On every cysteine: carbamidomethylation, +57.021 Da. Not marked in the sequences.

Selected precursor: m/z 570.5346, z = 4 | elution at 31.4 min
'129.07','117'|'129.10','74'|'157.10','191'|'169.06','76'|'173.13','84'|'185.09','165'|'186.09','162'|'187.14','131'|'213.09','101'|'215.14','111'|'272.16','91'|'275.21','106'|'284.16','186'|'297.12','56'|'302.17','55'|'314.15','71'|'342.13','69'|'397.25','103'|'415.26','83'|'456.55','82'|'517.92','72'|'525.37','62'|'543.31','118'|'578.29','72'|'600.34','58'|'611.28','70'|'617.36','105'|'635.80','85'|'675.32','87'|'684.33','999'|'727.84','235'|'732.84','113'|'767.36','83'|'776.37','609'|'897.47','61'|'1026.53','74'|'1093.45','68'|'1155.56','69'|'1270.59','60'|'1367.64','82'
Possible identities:
#1 ITSLQGQPSPDEEENEHLKK, 99%
Mods: none; Formula: C96H155N27O37; Monoisotopic mass: 2278.1077 Da; Precursor error: +0.7 ppm; Explained intensity: 84%; Backbone bonds with an ion: 13 of 19; Taxon: Homo sapiens; Observed mass: 2278.109 Da; Order taken from the database: I1-T2, E14-L18
Marked peaks: 129.10 is y(1)-H2O; 157.10 is internal PS-CO; 185.09 is internal PS; 186.09 is internal QG; 187.14 is a(2); 213.09 is internal PD; 215.14 is b(2); 275.21 is y(2); 284.16 is b(3)-H2O; 302.17 is b(3); 314.15 is internal QGQ; 342.13 is internal PDE; 397.25 is b(4)-H2O; 415.26 is b(4); 456.55 is y(11)+++; 517.92 is y(13)+++; 543.31 is b(5); 578.29 is y(9)++; 600.34 is b(6); 635.80 is y(10)++; 675.32 is y(11)-H2O++; 684.33 is y(11)++; 727.84 is y(12)++; 767.36 is y(13)-H2O++; 776.37 is y(13)++; 897.47 is y(7); 1026.53 is y(8); 1155.56 is y(9); 1270.59 is y(10); 1367.64 is y(11)

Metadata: Origin (species): Homo sapiens. Peptides were generated by digestion with trypsin. Fragmentation = HCD.